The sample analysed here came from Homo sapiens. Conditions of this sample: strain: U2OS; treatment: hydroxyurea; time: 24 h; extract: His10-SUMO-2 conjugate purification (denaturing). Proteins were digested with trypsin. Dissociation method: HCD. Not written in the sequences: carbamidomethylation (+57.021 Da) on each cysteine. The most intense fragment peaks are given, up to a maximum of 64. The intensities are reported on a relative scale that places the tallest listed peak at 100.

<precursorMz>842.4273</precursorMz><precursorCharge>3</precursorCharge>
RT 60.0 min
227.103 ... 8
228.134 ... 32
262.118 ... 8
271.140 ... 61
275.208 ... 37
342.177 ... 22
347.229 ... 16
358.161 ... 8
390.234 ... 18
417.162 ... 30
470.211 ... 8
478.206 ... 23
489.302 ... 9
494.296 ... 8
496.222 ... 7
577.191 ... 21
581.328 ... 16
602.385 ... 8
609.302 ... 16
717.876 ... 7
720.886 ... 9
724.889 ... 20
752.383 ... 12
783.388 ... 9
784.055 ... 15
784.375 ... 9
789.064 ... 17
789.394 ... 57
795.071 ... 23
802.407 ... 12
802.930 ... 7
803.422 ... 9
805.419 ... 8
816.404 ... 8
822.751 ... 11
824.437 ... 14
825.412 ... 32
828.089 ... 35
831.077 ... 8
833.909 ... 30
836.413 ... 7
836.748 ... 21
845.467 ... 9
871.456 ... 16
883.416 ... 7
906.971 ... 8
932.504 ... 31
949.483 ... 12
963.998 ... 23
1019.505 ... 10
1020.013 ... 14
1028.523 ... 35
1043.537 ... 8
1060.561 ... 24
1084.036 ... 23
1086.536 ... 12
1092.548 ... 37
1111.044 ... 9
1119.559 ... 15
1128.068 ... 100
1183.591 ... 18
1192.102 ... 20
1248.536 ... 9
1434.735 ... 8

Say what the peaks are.
275.208  y2
390.234  y3
489.302  y4
602.385  y5
845.467  y7
932.504  y8
1060.561  y9
1434.735  y13
717.876  y13++
802.930  y15++
871.456  y16++
906.971  y17++
963.998  y18++
1028.523  y19++
1092.548  y20++
1128.068  y21++
752.383  y21+++
1192.102  y22++
795.071  y22+++
271.140  b2
342.177  b3
1043.537  y9-NH3
1019.505  y19-H2O++
1020.013  y19-NH3++
1084.036  y20-NH3++
1119.559  y21-NH3++
1183.591  y22-NH3++
836.413  parent-H2O+++
836.748  parent-NH3+++

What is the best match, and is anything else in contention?
1) (carb)-VQAQENAHGLSSSLQSNELVDKK, 99%